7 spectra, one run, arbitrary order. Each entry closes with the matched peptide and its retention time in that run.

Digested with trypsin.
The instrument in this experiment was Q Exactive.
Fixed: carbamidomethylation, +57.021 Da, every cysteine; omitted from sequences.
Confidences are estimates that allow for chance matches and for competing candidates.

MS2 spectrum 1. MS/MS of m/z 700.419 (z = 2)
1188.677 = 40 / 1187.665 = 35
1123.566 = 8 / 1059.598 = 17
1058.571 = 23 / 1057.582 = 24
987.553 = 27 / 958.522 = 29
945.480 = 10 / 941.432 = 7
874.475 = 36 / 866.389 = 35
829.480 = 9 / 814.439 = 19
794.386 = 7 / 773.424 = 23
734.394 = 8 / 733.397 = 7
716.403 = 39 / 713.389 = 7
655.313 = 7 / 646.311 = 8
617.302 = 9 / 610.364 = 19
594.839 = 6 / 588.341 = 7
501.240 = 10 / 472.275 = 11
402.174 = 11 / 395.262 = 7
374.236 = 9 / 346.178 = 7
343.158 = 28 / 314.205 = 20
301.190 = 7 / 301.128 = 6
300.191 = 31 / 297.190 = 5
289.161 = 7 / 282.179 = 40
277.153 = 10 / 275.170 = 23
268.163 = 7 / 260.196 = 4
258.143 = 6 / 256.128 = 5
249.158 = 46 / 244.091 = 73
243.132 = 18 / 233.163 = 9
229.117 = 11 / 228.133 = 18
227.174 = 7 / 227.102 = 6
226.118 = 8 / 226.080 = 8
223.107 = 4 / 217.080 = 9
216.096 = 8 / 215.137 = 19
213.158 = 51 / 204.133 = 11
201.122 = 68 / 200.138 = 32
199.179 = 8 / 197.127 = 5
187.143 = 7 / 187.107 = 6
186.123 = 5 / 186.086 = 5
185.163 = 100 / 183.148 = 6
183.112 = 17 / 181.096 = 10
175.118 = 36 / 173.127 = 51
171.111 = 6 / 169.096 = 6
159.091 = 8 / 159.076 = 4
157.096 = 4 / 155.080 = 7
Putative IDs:
* LVSILTYHVVAGK	confident
Labelled peaks:
| m/z | ion |
|---|---|
| 185.16 | a2 |
| 186.12 | y2-H2O |
| 187.11 | y2-NH3 |
| 204.13 | y2 |
| 213.16 | b2 |
| 228.13 | int. VAG |
| 258.14 | y3-NH3 |
| 275.17 | y3 |
| 282.18 | b3-H2O |
| 300.19 | b3 |
| 314.21 | int. SIL |
| 374.24 | y4 |
| 395.26 | b4-H2O |
| 402.17 | int. TYH |
| 501.24 | int. TYHV |
| 610.36 | y6 |
| 773.42 | y7 |
| 874.48 | y8 |
| 987.55 | y9 |
| 1187.67 | y11 |
| 1188.68 | y11 isotope |
tR = 95.0 min

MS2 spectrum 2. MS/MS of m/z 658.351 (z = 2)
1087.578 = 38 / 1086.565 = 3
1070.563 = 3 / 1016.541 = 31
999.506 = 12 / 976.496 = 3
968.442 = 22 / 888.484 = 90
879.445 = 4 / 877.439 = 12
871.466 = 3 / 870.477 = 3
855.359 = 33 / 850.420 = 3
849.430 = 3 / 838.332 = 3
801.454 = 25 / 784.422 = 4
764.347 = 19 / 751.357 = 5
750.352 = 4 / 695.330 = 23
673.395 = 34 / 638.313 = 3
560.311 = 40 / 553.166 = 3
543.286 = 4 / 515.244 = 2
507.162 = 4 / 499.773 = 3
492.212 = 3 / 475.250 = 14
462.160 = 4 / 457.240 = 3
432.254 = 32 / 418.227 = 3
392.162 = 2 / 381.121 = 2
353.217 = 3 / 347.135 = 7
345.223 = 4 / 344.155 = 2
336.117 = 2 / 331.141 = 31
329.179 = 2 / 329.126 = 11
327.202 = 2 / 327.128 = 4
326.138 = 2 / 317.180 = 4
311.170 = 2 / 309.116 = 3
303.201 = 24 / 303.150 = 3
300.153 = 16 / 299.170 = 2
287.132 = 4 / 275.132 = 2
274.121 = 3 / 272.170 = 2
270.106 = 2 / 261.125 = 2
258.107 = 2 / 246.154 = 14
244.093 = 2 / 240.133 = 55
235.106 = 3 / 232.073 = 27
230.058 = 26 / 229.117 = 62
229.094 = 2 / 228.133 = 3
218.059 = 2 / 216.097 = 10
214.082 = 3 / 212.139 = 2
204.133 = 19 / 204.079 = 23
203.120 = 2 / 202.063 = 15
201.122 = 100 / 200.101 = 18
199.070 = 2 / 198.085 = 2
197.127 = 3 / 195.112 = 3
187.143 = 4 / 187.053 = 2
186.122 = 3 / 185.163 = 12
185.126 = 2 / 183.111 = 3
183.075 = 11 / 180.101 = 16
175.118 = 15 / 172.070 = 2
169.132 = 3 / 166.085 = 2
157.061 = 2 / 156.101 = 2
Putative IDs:
* DIAQSQIQSVAR	confident
Labelled peaks:
| m/z | ion |
|---|---|
| 175.12 | y1 |
| 185.13 | int. IA |
| 198.09 | int. QS-H2O |
| 200.10 | int. AQ |
| 201.12 | a2 |
| 216.10 | int. QS |
| 229.12 | b2 |
| 246.15 | y2 |
| 287.13 | int. AQS |
| 300.15 | b3 |
| 311.17 | int. SQI-H2O |
| 329.18 | int. SQI |
| 344.16 | int. QSQ |
| 345.22 | y3 |
| 432.25 | y4 |
| 457.24 | int. QSQI |
| 499.77 | y9-H2O^2 |
| 515.24 | b5 |
| 543.29 | y5-NH3 |
| 560.31 | y5 |
| 673.40 | y6 |
| 784.42 | y7-NH3 |
| 801.45 | y7 |
| 870.48 | y8-H2O |
| 888.48 | y8 |
| 1016.54 | y9 |
| 1087.58 | y10 |
tR = 59.9 min

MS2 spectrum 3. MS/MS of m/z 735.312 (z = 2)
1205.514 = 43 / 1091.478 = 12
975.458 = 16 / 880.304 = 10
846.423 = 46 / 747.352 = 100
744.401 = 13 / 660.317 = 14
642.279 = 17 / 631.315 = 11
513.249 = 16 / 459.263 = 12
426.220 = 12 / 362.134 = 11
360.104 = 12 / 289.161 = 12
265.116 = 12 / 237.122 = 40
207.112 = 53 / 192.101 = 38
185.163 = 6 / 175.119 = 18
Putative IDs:
* YTDDEVSFSHNR	probable
Labelled peaks:
| m/z | ion |
|---|---|
| 175.12 | y1 |
| 237.12 | a2 |
| 265.12 | b2 |
| 289.16 | y2 |
| 360.10 | int. DDE |
| 362.13 | b3-H2O |
| 426.22 | y3 |
| 513.25 | y4 |
| 660.32 | y5 |
| 747.35 | y6 |
| 846.42 | y7 |
| 975.46 | y8 |
| 1205.51 | y10 |
tR = 45.7 min

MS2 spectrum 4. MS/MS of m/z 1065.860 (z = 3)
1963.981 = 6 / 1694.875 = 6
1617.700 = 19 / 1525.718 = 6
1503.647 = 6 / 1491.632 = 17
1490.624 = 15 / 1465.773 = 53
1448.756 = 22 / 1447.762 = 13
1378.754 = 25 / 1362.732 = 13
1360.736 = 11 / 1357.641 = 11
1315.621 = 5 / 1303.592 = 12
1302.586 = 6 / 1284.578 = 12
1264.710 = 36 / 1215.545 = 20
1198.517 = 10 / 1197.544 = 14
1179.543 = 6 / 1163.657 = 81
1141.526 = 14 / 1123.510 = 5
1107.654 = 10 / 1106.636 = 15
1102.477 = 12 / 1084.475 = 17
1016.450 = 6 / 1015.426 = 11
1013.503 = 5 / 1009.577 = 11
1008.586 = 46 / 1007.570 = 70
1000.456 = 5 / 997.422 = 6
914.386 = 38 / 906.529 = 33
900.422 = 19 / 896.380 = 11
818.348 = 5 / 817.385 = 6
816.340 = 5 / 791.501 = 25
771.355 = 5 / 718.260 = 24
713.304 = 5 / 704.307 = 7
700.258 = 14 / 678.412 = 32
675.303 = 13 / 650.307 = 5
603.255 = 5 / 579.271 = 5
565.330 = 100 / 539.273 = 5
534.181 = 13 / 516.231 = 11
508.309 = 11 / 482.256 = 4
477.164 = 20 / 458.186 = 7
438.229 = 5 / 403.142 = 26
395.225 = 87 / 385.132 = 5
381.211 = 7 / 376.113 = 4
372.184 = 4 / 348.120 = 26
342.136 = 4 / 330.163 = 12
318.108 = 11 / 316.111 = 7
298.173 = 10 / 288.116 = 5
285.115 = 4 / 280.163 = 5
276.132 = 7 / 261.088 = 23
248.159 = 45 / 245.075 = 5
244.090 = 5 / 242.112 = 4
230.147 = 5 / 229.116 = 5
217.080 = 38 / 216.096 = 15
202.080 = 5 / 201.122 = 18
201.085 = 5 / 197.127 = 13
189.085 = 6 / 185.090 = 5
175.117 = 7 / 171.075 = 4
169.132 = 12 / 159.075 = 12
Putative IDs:
* TDMEGPSPVTSLSAEDISNTGVTDLIGLFTK	confident
Labelled peaks:
| m/z | ion |
|---|---|
| 159.08 | int. SA |
| 169.13 | int. PV-CO |
| 185.09 | int. PS |
| 189.09 | a2 |
| 197.13 | int. PV |
| 201.09 | int. AE |
| 201.12 | int. VT |
| 202.08 | int. SN |
| 216.10 | int. NT |
| 217.08 | b2 |
| 229.12 | int. DI |
| 230.15 | y2-H2O |
| 242.11 | int. GPS |
| 245.08 | int. ED |
| 248.16 | y2 |
| 261.09 | int. ME |
| 280.16 | int. PVT-H2O |
| 288.12 | int. SAE |
| 298.17 | int. PVT |
| 316.11 | int. AED |
| 318.11 | int. MEG |
| 330.16 | int. TDL |
| 348.12 | b3 |
| 372.18 | int. NTGV |
| 376.11 | int. DME |
| 381.21 | int. PSPV |
| 395.23 | y3 |
| 403.14 | int. SAED |
| 477.16 | b4 |
| 482.26 | int. PSPVT |
| 508.31 | y4 |
| 534.18 | b5 |
| 565.33 | y5 |
| 678.41 | y6 |
| 700.26 | b7-H2O |
| 718.26 | b7 |
| 791.50 | y7 |
| 896.38 | b9-H2O |
| 906.53 | y8 |
| 914.39 | b9 |
| 997.42 | b10-H2O |
| 1007.57 | y9 |
| 1015.43 | b10 |
| 1102.48 | b11 |
| 1106.64 | y10 |
| 1163.66 | y11 |
| 1197.54 | b12-H2O |
| 1215.55 | b12 |
| 1264.71 | y12 |
| 1284.58 | b13-H2O |
| 1302.59 | b13 |
| 1360.74 | y13-H2O |
| 1378.75 | y13 |
| 1447.76 | y14-H2O |
| 1448.76 | y14-NH3 |
| 1465.77 | y14 |
| 1617.70 | b16 |
| 1963.98 | y19-NH3 |
tR = 147.0 min

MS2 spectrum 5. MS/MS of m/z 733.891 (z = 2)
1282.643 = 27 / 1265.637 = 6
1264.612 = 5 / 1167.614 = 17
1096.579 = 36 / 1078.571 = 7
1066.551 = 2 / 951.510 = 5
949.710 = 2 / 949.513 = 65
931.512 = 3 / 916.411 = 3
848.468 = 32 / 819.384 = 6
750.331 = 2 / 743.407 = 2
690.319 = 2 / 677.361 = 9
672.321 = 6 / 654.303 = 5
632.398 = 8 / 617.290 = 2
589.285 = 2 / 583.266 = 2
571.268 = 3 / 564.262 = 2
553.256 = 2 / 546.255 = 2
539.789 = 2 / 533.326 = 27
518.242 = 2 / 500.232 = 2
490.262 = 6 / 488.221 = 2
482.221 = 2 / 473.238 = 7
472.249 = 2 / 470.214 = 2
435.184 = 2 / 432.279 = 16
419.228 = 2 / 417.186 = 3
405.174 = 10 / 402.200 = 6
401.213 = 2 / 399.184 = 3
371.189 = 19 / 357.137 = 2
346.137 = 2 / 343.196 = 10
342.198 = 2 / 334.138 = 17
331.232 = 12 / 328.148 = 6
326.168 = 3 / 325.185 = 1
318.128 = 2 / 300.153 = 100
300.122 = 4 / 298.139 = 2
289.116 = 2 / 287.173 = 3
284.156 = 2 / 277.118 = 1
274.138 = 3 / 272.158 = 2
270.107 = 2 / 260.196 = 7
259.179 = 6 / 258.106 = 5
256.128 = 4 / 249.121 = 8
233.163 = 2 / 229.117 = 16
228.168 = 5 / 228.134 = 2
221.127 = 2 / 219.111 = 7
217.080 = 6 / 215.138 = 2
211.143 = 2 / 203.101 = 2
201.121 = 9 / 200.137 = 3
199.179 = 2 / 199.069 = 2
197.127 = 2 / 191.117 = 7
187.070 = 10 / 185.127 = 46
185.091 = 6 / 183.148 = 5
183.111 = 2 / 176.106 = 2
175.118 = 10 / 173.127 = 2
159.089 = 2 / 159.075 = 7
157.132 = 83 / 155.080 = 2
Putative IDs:
* ALDAFTDTVTTALK	confident
Labelled peaks:
| m/z | ion |
|---|---|
| 157.13 | a2 |
| 159.08 | int. DA-CO |
| 173.13 | int. TV-CO |
| 183.11 | int. TV-H2O |
| 185.09 | int. TT-H2O |
| 185.13 | b2 |
| 187.07 | int. DA |
| 191.12 | int. AF-CO |
| 199.07 | int. TD-H2O |
| 201.12 | int. TV |
| 203.10 | int. TT |
| 217.08 | int. TD |
| 219.11 | int. AF |
| 221.13 | int. FT-CO |
| 229.12 | int. LD |
| 249.12 | int. FT |
| 256.13 | int. TTA-H2O |
| 260.20 | y2 |
| 272.16 | a3 |
| 274.14 | int. TTA |
| 300.15 | b3 |
| 318.13 | int. TDT |
| 331.23 | y3 |
| 334.14 | int. DAF |
| 343.20 | a4 |
| 371.19 | b4 |
| 432.28 | y4 |
| 435.18 | int. DAFT |
| 533.33 | y5 |
| 539.79 | y10-H2O^2 |
| 632.40 | y6 |
| 848.47 | y8 |
| 931.51 | y9-H2O |
| 949.51 | y9 |
| 1078.57 | y10-H2O |
| 1096.58 | y10 |
| 1167.61 | y11 |
| 1282.64 | y12 |
tR = 114.7 min

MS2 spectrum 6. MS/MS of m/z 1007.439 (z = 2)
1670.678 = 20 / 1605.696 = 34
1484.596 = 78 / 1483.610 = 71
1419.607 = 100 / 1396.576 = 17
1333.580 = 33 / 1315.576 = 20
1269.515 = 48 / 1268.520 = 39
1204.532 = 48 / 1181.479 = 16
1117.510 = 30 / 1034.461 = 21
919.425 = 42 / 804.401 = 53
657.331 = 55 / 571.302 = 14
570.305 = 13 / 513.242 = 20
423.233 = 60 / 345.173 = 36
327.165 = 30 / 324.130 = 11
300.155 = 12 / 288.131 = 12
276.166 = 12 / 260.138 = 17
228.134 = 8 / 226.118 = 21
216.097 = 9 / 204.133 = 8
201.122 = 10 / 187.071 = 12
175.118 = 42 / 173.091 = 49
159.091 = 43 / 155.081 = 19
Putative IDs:
* ATATWSQSM[+15.9949]DDFSFFTR	confident
Labelled peaks:
| m/z | ion |
|---|---|
| 155.08 | b2-H2O |
| 159.09 | imm. W |
| 173.09 | b2 |
| 175.12 | y1 |
| 216.10 | int. SQ |
| 226.12 | b3-H2O |
| 260.14 | int. TW-CO |
| 276.17 | y2 |
| 288.13 | int. TW |
| 327.17 | b4-H2O |
| 345.17 | b4 |
| 423.23 | y3 |
| 513.24 | b5-H2O |
| 570.31 | y4 |
| 657.33 | y5 |
| 804.40 | y6 |
| 919.43 | y7 |
| 1034.46 | y8 |
| 1181.48 | y9 |
| 1268.52 | y10 |
| 1269.52 | y10 isotope |
| 1396.58 | y11 |
| 1419.61 | y12-CH4SO |
| 1483.61 | y12 |
| 1605.70 | y13-CH4SO |
tR = 123.7 min

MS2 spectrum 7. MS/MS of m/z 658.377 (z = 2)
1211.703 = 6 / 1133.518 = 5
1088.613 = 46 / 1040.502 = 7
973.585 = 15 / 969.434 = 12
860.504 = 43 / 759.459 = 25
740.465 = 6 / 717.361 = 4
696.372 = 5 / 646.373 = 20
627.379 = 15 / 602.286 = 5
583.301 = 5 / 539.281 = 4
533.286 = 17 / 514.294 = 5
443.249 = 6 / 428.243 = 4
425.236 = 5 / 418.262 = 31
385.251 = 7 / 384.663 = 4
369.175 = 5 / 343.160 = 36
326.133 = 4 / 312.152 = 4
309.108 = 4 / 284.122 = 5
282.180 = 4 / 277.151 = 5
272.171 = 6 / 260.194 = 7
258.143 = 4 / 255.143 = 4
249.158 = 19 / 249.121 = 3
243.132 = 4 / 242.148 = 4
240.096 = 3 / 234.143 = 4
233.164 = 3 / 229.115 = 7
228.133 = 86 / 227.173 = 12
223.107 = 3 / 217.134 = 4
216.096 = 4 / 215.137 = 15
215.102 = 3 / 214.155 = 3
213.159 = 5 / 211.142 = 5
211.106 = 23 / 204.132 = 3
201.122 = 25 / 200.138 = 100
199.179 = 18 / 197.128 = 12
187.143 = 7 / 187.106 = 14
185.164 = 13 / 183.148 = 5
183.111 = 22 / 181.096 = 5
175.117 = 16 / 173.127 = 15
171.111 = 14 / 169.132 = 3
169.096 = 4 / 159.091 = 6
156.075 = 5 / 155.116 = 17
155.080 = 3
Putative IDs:
* NLDITLLDGTIK	confident
Labelled peaks:
| m/z | ion |
|---|---|
| 187.14 | int. IT-CO |
| 197.13 | int. IT-H2O |
| 199.18 | int. LL-CO |
| 200.14 | a2 |
| 201.12 | int. LD-CO |
| 211.11 | b2-NH3 |
| 215.14 | int. IT |
| 227.17 | int. LL |
| 228.13 | b2 |
| 229.12 | int. LD |
| 260.19 | y2 |
| 326.13 | b3-NH3 |
| 343.16 | b3 |
| 418.26 | y4 |
| 443.25 | int. LDIT |
| 533.29 | y5 |
| 539.28 | b5-H2O |
| 646.37 | y6 |
| 759.46 | y7 |
| 860.50 | y8 |
| 973.59 | y9 |
| 1088.61 | y10 |
tR = 122.0 min